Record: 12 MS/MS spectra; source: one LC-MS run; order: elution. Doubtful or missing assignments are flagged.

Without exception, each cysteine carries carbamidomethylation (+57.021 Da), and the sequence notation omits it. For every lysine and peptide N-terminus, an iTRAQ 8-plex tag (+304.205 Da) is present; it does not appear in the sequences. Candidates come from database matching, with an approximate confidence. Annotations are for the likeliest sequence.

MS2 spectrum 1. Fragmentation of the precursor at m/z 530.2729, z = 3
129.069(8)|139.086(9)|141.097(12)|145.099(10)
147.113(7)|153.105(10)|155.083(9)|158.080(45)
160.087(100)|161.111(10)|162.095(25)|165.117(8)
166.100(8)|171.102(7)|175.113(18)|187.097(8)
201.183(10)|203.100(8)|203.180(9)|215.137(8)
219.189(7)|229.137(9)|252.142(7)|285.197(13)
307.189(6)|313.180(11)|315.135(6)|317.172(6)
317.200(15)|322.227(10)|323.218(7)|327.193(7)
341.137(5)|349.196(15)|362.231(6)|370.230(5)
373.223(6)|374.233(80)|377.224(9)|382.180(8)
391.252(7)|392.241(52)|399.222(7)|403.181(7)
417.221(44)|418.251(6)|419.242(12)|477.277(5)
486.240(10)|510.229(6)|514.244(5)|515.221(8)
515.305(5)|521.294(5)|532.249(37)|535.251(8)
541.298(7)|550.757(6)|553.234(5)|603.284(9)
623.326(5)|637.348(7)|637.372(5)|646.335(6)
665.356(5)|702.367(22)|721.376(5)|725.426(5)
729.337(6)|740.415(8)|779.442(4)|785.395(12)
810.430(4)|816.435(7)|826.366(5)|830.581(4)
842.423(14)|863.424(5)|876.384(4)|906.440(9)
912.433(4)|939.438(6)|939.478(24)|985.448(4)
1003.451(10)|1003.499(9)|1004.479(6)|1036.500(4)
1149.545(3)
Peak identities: nothing assigned
Peptide call: unknown

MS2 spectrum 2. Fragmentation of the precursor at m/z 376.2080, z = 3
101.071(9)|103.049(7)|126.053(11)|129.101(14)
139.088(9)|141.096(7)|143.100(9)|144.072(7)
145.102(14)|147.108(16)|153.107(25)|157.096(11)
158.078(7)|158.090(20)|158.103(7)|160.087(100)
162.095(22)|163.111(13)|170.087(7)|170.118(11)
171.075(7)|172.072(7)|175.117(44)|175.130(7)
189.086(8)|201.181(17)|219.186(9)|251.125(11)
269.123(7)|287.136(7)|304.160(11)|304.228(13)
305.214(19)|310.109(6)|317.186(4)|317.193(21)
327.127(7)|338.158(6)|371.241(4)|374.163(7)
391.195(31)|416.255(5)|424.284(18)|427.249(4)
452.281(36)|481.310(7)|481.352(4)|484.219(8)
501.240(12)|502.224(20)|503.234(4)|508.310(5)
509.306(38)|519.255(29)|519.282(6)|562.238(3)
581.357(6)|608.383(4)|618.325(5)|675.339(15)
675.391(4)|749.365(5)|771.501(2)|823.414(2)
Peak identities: y1 = 175.117; y2 = 304.160; y3 = 391.195; y4 = 519.255; y5 = 618.325; y6 = 675.339; b1 = 452.281; b2 = 509.306; b3 = 608.383; y1-NH3 = 158.090; y2-NH3 = 287.136; y2-NH3²⁺ = 144.072; y3-NH3 = 374.163; y4-H2O = 501.240; y4-NH3 = 502.224; y4-H2O²⁺ = 251.125; a1 = 424.284; a2 = 481.310; immonium Q = 101.071; tag ion = 305.214
Peptide call: FGVQSER (95%)
Chemical formula: C42[13C]7H79N14[15N]O15; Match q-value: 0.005; Organism: Mus musculus; Residues the ladder does not order: none

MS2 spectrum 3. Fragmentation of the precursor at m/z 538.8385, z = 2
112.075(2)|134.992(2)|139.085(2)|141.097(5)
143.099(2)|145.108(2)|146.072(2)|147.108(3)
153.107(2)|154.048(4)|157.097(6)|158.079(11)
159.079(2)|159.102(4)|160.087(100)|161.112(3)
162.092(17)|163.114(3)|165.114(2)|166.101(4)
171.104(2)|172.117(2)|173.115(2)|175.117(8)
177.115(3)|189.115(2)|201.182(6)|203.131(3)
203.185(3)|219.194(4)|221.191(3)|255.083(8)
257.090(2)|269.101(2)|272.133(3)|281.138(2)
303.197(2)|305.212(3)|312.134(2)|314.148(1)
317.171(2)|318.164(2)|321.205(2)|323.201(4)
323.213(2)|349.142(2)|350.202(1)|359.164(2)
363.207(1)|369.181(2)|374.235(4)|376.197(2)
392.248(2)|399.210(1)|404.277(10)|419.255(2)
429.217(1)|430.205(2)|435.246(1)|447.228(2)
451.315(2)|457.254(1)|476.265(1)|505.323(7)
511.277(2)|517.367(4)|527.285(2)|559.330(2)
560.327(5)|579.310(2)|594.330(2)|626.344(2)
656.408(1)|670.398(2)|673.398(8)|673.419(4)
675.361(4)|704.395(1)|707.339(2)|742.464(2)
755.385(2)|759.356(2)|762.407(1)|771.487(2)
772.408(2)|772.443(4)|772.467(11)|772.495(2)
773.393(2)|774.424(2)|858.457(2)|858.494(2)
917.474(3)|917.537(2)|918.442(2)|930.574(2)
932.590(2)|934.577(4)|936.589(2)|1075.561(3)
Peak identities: y1 = 175.117; y3 = 376.197; y4 = 447.228; y6 = 673.398; b1 = 404.277; b2 = 517.367; y2-NH3 = 272.133; y3-NH3 = 359.164; y4-H2O = 429.217; y4-NH3 = 430.205; tag ion = 305.212
Peptide call: VILASNR (40%)

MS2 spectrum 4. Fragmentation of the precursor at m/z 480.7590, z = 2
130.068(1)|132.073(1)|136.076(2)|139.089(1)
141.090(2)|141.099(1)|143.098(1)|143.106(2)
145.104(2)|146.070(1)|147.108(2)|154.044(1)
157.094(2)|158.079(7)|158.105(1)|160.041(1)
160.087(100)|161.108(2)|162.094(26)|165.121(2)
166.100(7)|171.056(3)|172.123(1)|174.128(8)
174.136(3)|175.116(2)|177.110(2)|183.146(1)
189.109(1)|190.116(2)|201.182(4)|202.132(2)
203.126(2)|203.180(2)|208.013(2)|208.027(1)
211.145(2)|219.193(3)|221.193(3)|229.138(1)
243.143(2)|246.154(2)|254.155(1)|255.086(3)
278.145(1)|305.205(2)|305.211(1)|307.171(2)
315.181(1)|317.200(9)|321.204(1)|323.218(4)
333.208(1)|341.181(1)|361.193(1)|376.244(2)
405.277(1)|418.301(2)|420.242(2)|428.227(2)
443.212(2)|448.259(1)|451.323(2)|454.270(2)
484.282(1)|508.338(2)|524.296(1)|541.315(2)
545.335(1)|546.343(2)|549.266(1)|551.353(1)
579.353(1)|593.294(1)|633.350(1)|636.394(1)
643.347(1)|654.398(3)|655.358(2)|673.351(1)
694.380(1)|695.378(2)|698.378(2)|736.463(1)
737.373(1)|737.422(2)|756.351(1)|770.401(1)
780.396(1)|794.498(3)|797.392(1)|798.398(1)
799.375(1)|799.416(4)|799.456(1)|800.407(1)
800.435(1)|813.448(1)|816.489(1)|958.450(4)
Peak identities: nothing assigned
Peptide call: unassigned

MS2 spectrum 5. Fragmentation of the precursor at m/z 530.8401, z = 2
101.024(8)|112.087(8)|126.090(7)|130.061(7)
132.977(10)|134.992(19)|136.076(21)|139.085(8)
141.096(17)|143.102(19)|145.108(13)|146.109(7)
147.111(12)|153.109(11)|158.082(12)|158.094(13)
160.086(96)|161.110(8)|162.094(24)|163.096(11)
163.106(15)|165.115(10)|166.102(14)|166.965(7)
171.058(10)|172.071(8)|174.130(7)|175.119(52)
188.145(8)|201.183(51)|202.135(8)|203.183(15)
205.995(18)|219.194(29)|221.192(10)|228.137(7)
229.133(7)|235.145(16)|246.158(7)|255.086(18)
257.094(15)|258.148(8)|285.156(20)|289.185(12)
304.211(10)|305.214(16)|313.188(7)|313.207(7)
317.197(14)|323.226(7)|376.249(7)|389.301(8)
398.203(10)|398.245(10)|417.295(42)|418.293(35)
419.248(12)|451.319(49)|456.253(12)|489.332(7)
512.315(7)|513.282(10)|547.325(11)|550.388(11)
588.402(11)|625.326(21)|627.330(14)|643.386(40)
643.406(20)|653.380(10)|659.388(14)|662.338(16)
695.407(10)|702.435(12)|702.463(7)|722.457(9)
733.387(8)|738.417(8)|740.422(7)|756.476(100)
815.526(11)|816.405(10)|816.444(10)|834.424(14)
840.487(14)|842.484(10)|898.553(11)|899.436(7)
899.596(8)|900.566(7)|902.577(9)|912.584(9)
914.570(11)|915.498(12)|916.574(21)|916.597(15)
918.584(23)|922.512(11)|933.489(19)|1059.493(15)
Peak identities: y1 = 175.119; y2 = 246.158; y6 = 643.386; b1 = 418.293; b3 = 588.402; b4 = 702.435; b5 = 815.526; y1-NH3 = 158.094; y2-NH3 = 229.133; y4-NH3 = 456.253; y5-NH3 = 513.282; immonium R-NH3 = 112.087; tag ion = 305.214
Peptide call: LIGNLAR (50%); LAVNLAR (10%)
More than one sequence is compatible with the scan.

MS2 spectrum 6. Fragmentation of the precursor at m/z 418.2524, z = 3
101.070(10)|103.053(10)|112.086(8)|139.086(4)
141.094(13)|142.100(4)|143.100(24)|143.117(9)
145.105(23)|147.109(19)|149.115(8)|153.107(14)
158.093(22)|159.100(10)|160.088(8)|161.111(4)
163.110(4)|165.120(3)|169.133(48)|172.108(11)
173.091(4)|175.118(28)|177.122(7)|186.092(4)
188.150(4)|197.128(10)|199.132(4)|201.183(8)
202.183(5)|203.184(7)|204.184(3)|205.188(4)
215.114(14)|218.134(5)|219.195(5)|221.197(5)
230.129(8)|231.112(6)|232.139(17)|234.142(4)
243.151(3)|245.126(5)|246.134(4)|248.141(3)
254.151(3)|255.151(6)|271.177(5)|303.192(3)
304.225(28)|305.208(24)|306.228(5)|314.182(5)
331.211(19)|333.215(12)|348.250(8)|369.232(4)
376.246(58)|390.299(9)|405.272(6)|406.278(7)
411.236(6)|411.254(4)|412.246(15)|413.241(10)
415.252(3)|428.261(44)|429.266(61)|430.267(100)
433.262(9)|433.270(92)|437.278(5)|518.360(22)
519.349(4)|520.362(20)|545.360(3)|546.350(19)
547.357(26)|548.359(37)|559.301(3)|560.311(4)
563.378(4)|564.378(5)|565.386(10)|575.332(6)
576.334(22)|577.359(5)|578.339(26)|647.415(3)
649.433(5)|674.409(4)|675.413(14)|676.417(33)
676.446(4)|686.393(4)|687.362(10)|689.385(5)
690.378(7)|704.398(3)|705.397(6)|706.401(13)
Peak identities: y1 = 175.118; y2 = 232.139; y3 = 331.211; y4 = 428.261; y5²⁺ = 271.177; y1-NH3 = 158.093; y2-NH3 = 215.114; y3-NH3 = 314.182; y4-NH3 = 411.236; a1 = 390.299; parent-H2O³⁺ = 412.246; immonium R-NH3 = 112.086
Peptide call: IM[Oxidation]FLPVGR (65%)

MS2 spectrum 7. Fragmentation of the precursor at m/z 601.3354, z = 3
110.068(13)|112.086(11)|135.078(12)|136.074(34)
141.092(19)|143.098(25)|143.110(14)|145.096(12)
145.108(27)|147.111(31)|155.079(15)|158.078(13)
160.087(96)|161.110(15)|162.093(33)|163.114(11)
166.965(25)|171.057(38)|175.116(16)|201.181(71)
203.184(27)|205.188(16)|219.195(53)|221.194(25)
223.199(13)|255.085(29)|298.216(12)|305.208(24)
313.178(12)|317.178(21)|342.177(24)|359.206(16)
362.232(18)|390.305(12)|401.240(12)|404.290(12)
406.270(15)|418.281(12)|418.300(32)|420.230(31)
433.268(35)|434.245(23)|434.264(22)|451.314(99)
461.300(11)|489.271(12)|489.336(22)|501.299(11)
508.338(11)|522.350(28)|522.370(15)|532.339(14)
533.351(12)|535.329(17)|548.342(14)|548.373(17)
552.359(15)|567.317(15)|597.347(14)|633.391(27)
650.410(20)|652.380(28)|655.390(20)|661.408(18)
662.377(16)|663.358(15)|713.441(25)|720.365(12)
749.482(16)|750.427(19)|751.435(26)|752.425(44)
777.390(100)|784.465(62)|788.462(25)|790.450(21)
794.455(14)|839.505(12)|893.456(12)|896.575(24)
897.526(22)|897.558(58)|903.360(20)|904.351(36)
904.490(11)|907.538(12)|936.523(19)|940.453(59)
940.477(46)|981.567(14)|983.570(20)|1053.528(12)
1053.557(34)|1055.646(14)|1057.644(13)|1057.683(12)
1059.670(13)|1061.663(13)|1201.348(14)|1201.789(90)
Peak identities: y1 = 451.314; y2 = 522.350; y3 = 650.410; y4 = 749.482; b1 = 434.245; b3 = 662.377; b4 = 777.390; b5 = 940.453; b6 = 1053.528; y3-NH3 = 633.391; immonium Y = 136.074; tag ion = 305.208
Peptide call: EIDDYIVQAK (80%)

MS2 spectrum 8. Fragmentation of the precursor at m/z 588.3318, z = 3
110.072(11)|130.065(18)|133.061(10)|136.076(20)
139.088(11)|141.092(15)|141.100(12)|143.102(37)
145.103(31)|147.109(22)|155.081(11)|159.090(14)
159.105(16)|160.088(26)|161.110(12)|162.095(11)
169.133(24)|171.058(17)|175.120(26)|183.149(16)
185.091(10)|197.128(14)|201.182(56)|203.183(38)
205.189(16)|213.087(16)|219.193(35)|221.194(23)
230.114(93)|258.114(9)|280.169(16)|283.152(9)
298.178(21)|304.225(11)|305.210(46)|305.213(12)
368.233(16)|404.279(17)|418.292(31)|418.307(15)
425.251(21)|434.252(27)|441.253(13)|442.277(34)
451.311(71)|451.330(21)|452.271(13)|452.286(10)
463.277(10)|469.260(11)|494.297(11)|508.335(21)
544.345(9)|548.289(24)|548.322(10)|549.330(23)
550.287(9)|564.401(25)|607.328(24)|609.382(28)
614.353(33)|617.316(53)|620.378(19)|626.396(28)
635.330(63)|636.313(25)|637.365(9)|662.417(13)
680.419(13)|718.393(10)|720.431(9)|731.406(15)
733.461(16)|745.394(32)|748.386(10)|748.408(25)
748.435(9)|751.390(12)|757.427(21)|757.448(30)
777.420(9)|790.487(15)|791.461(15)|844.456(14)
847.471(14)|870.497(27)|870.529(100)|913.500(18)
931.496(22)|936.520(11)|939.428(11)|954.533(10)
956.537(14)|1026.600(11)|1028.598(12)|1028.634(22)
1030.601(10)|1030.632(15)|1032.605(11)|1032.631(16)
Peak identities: nothing assigned
Peptide call: not identified

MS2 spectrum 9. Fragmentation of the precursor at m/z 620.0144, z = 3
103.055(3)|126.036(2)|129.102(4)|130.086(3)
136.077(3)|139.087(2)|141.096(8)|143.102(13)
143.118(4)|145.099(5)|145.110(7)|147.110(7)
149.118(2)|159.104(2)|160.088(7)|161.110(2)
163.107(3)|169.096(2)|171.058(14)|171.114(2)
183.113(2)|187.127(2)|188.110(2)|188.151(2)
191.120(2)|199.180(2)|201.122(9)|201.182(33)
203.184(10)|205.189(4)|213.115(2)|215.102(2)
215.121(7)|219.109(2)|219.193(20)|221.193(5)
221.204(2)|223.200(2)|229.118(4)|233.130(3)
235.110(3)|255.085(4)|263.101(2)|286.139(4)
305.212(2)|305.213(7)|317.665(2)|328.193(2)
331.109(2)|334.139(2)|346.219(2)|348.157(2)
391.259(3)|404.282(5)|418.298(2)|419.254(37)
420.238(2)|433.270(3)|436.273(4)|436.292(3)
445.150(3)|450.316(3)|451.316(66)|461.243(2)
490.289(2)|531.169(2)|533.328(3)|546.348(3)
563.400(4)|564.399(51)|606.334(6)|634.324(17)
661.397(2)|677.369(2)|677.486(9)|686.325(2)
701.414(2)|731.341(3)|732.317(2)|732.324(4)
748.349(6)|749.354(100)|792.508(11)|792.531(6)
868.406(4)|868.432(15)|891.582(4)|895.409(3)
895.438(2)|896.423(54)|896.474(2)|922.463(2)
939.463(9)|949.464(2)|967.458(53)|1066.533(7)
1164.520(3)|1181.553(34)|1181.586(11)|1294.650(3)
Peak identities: nothing assigned
Peptide call: not identified

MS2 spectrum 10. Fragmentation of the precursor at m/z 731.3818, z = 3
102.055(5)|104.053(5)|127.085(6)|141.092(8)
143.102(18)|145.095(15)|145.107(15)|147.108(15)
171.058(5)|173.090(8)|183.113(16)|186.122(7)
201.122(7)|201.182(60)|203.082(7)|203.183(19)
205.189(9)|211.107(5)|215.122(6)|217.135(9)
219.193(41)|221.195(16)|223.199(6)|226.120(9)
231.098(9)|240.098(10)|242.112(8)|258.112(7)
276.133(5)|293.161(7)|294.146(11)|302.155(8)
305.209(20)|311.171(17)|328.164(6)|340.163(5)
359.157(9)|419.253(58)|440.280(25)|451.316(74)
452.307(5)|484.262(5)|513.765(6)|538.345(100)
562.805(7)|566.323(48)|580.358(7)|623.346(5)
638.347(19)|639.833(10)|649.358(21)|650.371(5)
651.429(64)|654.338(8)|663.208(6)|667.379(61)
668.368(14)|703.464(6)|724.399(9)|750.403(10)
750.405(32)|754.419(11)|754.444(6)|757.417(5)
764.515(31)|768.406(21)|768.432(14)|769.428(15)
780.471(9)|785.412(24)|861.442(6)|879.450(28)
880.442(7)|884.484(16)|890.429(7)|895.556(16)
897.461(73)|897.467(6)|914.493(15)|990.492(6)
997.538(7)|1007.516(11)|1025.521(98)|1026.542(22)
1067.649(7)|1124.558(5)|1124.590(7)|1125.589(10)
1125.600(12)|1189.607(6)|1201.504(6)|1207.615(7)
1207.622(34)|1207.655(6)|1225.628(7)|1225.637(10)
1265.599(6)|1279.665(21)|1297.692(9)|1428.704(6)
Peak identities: y1 = 451.316; y2 = 580.358; y4 = 780.471; b6 = 1007.516; b8 = 1265.599; b5-H2O = 890.429; immonium E = 102.055; tag ion = 305.209
Peptide call: WNTDSVEEFLSEK (70%)
Likely also present: NFTTEQVTAMLLSK [z=3] - y2 = 538.345; b2 = 566.323; y3 = 651.429; y4 = 764.515; y5 = 895.556; b5 = 897.461; b6 = 1025.521; b7 = 1124.590; b8 = 1225.628

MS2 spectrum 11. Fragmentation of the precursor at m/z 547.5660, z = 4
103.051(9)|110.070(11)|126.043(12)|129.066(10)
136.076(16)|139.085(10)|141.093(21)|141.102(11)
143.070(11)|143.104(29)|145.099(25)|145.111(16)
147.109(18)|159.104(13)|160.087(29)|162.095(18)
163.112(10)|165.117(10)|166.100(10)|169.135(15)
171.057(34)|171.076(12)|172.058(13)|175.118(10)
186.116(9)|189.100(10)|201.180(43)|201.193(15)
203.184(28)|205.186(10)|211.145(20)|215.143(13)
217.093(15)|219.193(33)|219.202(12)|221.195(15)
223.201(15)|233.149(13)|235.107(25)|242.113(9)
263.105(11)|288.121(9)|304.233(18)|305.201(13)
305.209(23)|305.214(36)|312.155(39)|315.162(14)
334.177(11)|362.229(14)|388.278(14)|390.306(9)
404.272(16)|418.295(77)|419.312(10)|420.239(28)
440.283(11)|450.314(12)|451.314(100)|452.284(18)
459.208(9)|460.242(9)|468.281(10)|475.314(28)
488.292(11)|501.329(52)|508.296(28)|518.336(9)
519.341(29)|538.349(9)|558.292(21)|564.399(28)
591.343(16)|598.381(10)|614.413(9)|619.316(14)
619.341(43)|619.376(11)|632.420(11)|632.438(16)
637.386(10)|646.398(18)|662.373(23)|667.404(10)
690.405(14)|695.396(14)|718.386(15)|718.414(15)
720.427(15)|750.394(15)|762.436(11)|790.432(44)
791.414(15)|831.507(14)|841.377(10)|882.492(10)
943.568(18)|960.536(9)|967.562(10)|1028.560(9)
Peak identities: y1 = 451.314; y2 = 564.399; b1 = 420.239; b3 = 619.341; b4 = 718.414; b7-H2O = 1028.560; a3 = 591.343; a4 = 690.405; tag ion = 305.214
Peptide call: DAQVLQSFSETLLK (55%)

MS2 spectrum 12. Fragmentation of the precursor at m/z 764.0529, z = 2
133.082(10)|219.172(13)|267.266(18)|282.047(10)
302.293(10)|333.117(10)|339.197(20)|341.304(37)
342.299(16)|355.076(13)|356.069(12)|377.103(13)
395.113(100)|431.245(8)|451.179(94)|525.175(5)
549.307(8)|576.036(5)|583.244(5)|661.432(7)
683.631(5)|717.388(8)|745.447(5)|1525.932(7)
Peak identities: nothing assigned
Peptide call: unassigned

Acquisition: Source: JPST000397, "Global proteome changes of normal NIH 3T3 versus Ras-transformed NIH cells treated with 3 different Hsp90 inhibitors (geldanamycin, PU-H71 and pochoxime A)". Source organism: Mus musculus. The sample: material: cultured fibroblast cells; time: 24 h treatment; medium: DMEM with 10% fetal bovine serum; mixed in run: normal NIH-3T3 and Ras-transformed NIH-3T3 cells treated with vehicle (DMSO), geldanamycin, PU-H71 or pochoxime A. The proteins underwent trypsin digestion. What were the spectra measured on? TripleTOF 5600.